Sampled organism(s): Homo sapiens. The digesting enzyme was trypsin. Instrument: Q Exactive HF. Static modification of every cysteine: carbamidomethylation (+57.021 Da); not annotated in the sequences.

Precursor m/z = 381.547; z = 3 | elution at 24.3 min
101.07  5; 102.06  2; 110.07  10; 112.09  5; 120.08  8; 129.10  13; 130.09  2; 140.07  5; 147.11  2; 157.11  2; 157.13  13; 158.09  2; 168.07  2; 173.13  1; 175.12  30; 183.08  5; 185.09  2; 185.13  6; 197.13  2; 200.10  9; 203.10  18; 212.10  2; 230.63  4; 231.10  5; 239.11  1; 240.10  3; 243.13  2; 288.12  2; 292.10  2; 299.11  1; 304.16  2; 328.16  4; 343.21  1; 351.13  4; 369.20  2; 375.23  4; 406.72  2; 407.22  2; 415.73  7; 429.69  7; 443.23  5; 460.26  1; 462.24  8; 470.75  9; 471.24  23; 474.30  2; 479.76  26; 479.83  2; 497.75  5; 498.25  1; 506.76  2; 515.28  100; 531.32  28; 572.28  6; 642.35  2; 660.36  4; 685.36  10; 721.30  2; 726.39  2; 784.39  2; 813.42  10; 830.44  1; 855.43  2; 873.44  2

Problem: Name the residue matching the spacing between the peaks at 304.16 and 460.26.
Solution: The spacing comes out at 156.10. That corresponds to arginine (R), residue mass 156.10.

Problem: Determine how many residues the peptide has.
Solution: 9 residues in total.

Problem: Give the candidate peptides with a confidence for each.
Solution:
1. IAQQLERER, probability 0.99

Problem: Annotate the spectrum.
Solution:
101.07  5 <imm Q>; 102.06  2 <imm E>; 110.07  10 <?>; 112.09  5 <imm R-NH3>; 120.08  8 <?>; 129.10  13 <?>; 130.09  2 <?>; 140.07  5 <?>; 147.11  2 <?>; 157.11  2 <y1-H2O>; 157.13  13 <a2>; 158.09  2 <y1-NH3>; 168.07  2 <?>; 173.13  1 <?>; 175.12  30 <y1>; 183.08  5 <?>; 185.09  2 <?>; 185.13  6 <b2>; 197.13  2 <?>; 200.10  9 <int(AQ)>; 203.10  18 <?>; 212.10  2 <?>; 230.63  4 <y3++>; 231.10  5 <?>; 239.11  1 <?>; 240.10  3 <?>; 243.13  2 <int(LE)>; 288.12  2 <?>; 292.10  2 <?>; 299.11  1 <?>; 304.16  2 <y2>; 328.16  4 <int(AQQ)>; 343.21  1 <?>; 351.13  4 <?>; 369.20  2 <?>; 375.23  4 <?>; 406.72  2 <y6-H2O++>; 407.22  2 <y6-NH3++>; 415.73  7 <y6++>; 429.69  7 <?>; 443.23  5 <y3-NH3>; 460.26  1 <y3>; 462.24  8 <?>; 470.75  9 <y7-H2O++>; 471.24  23 <y7-NH3++>; 474.30  2 <?>; 479.76  26 <y7++>; 479.83  2 <?>; 497.75  5 <?>; 498.25  1 <?>; 506.76  2 <y8-NH3++>; 515.28  100 <y8++>; 531.32  28 <?>; 572.28  6 <y4-NH3>; 642.35  2 <?>; 660.36  4 <?>; 685.36  10 <y5-NH3>; 721.30  2 <?>; 726.39  2 <?>; 784.39  2 <?>; 813.42  10 <y6-NH3>; 830.44  1 <y6>; 855.43  2 <?>; 873.44  2 <?>

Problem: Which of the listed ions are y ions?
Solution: y1, y2, y3, y6, y7 and y8.